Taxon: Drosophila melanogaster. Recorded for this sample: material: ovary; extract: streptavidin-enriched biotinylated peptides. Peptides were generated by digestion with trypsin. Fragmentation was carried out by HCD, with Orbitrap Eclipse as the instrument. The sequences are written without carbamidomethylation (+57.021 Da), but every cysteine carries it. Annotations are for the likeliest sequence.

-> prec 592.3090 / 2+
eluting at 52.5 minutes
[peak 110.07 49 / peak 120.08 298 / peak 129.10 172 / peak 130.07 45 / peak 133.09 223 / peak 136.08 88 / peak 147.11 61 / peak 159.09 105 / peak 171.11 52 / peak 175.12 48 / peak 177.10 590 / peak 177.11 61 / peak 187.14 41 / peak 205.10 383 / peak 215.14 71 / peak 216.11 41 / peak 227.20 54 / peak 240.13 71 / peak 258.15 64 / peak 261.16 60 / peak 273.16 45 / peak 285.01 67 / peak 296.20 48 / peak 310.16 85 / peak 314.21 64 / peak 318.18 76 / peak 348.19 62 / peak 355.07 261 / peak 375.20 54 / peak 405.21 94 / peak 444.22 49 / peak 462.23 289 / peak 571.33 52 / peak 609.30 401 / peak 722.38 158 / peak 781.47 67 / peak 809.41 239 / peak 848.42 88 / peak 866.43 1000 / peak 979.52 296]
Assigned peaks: {"147.11": "y1", "261.16": "y2", "348.19": "y3", "405.21": "y4", "609.30": "y6", "809.41": "y8", "866.43": "y9", "979.52": "y10", "205.10": "b2", "318.18": "b3", "375.20": "b4", "462.23": "b5", "722.38": "b7", "129.10": "y1-H2O", "848.42": "y9-H2O", "444.22": "b5-H2O", "177.10": "a2", "171.11": "internal LG", "240.13": "internal LGS-H2O", "258.15": "internal LGS", "120.08": "imm(F)"}
Proposed peptide: GFLGSLFGGSNK (prob. 99%)
Mods: none | Calculated monoisotopic mass: 1182.6033 Da | Error: +0.1 ppm | Share of listed intensity explained: 75% | Cleavages seen: 10 of 11 | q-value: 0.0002 | Protein match: Alpha-soluble NSF attachment protein (alphaSnap, Q23983) | Position in protein: 24-35 | Species: Drosophila melanogaster